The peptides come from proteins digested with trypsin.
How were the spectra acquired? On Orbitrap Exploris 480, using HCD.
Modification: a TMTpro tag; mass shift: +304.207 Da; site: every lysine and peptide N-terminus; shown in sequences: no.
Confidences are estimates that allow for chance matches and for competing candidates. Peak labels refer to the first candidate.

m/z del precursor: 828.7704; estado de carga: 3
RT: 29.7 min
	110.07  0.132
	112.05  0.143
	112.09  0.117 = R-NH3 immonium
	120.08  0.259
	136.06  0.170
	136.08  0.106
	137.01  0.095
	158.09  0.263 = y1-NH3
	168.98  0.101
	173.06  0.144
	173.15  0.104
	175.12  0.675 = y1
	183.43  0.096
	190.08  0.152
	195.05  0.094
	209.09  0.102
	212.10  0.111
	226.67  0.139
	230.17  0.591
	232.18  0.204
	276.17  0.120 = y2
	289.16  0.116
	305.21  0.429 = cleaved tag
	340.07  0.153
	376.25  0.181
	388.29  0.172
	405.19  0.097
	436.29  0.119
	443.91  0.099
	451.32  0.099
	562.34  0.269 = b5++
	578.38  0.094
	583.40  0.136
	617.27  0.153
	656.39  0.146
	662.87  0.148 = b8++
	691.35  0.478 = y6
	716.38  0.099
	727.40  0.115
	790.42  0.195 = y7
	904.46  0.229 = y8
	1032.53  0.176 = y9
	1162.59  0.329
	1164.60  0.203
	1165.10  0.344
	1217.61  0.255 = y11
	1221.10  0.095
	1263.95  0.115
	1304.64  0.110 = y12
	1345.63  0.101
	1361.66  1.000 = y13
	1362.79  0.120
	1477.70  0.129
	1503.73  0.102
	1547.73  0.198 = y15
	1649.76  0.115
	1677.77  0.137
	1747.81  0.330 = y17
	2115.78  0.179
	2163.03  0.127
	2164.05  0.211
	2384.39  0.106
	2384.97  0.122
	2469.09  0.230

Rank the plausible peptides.
KAEADGSGQQNVGMNLTR
Estimated probability: 99%

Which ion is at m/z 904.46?
The peak at m/z 904.46 is y8: the last 8 residues (NVGMNLTR), charge 1+.

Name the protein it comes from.
Polyhomeotic-like protein 1 (PHC1, P78364), residues 338 to 355.

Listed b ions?
b5 and b8.